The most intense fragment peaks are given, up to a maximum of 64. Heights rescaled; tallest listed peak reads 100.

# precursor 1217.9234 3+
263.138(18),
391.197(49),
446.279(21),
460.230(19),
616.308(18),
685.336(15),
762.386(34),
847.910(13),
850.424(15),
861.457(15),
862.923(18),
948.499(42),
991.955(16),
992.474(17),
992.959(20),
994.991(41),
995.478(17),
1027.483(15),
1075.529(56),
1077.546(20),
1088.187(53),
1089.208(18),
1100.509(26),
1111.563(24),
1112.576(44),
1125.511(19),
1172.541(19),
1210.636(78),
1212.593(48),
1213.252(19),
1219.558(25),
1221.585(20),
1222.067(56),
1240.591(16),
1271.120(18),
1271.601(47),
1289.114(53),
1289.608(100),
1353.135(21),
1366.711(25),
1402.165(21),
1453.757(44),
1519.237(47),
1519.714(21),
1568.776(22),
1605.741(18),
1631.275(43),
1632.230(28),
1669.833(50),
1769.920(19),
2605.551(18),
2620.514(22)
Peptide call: VYQPQPHPQPPPYGHC(+57.02)VTDSGVVYSVGMQWLK
How sure: high
Modifications: carbamidomethylation on C16
Bonds covered: 17 of 31
Neutral mass: 3650.748 Da
Ions assigned: b2 at 263.138; b3 at 391.197; y3 at 446.279; int PQPH at 460.230; b5 at 616.308; int PQPHPQ at 685.336; y6 at 762.386; b7 at 850.424; y7 at 861.457; y8 at 948.499; b17²⁺ at 991.955; b9 at 1075.529; y9 at 1111.563; y10 at 1210.636; b22²⁺ at 1221.585; y22²⁺ at 1240.591; b23²⁺ at 1271.120; y23²⁺ at 1289.114; y23²⁺ 13C at 1289.608; y24²⁺ at 1353.135; b12 at 1366.711; y13 at 1453.757; y14 at 1568.776; y29²⁺ at 1631.275; y15 at 1669.833

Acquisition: The biological material was derived from Homo sapiens. Recorded for this sample: material: peripheral blood mononuclear cell nuclear extract; treatment: none (nuclear proteome); extract: nuclear extract, FASP digest; method: label-free, SAX fractionation; fraction: SAX pH 4. Acquired with HCD fragmentation.